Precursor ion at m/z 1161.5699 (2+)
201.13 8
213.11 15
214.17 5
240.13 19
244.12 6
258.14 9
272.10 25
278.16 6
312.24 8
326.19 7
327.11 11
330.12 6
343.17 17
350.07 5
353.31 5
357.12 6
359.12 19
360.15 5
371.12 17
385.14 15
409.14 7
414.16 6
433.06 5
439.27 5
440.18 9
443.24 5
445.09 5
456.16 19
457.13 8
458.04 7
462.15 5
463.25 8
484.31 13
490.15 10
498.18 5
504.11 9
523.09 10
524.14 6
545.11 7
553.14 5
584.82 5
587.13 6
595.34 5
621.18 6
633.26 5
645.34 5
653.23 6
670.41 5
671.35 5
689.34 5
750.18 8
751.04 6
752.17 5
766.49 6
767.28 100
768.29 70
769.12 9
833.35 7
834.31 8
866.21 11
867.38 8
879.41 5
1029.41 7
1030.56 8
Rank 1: VTGLLSFDLSEMYVPFNMMK
Estimated confidence: very strong
Mods: none | Molecular formula: C106H164N22O30S3 | Mass error: +4.6 ppm | Share of listed intensity explained: 40% | Backbone bonds with an ion: 12 of 19 | Measured neutral mass: 2321.125 Da | Order taken from the database: V1-T2, S6-D8, L9-M12, M19-K20
What each peak is: 278.16 y2+, 409.14 y3+, 523.09 y4+, 670.41 y5+, 767.28 y6+, 866.21 y7+, 1029.41 y8+, 201.13 b2+, 258.14 b3+, 371.12 b4+, 484.31 b5+, 833.35 b8+, 653.23 y5-NH3+, 750.18 y6-NH3+, 240.13 b3-H2O+, 553.14 b6-H2O+, 343.17 a4+, 456.16 a5+

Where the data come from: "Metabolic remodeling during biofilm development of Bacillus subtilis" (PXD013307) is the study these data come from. Material from Bacillus subtilis subsp. subtilis NCIB 3610 = ATCC 6051 = DSM 10 was analysed. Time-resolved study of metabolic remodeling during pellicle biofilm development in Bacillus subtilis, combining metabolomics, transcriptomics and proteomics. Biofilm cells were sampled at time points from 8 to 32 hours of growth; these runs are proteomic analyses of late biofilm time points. Conditions of this sample: strain: NCIB 3610; material: pellicle biofilm cells; time: 32 h. The protease used was trypsin. The fragments were produced by HCD. Expect fragment mass errors of up to 0.5 m/z.